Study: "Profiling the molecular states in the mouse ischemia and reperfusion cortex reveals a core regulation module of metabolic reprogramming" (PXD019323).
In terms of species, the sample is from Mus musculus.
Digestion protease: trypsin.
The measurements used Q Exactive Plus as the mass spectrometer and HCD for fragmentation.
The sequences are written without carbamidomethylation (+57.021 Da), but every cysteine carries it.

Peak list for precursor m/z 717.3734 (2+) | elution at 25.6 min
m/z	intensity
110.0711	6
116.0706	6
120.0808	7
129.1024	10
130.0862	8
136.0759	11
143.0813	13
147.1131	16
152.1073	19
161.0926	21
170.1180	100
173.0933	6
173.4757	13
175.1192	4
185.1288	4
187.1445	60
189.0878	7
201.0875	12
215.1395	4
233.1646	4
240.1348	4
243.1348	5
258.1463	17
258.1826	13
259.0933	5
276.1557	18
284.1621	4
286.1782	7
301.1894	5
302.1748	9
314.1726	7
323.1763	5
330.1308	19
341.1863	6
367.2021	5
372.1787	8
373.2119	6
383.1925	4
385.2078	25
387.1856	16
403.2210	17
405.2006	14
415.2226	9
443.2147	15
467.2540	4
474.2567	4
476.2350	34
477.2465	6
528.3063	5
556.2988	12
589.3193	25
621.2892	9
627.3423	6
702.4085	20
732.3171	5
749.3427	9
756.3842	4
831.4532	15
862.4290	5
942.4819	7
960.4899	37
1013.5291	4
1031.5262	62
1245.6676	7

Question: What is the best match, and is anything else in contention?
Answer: TSK[hydroxyisobutyryl]AEELLAEEK
Confidence: 90%
Other candidates: none

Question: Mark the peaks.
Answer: 129.1024 = y1-H2O | 130.0862 = y1-NH3 | 147.1131 = y1 | 161.0926 = a2 | 173.0933 = int(AE-CO) | 185.1288 = int(LA) | 189.0878 = b2 | 201.0875 = int(AE) | 215.1395 = int(EL-CO) | 243.1348 = int(EL) | 258.1463 = y2-H2O | 258.1826 = int(K[hydroxyisobutyryl]A-CO) | 259.0933 = int(EE) | 276.1557 = y2 | 286.1782 = int(K[hydroxyisobutyryl]A) | 314.1726 = int(LAE) | 330.1308 = int(AEE) | 372.1787 = int(EEL) | 373.2119 = int(SK[hydroxyisobutyryl]A) | 385.2078 = b3-H2O | 387.1856 = y3-H2O | 403.2210 = b3 | 405.2006 = y3 | 415.2226 = int(K[hydroxyisobutyryl]AE) | 443.2147 = int(AEEL) | 474.2567 = b4 | 476.2350 = y4 | 589.3193 = y5 | 702.4085 = y6 | 831.4532 = y7 | 942.4819 = y8-H2O | 960.4899 = y8 | 1013.5291 = y9-H2O | 1031.5262 = y9 | 1245.6676 = y10

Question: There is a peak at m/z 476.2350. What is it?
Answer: The signal at m/z 476.2350 corresponds to y4, namely the last 4 residues (AEEK), charge 1+.

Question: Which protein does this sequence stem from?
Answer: Dynamin-1-like protein (Dnm1l, Q8K1M6), residues 595 to 606.

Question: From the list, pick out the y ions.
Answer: y1, y2, y3, y4, y5, y6, y7, y8, y9 and y10.

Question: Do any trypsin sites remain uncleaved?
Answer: The peptide contains none.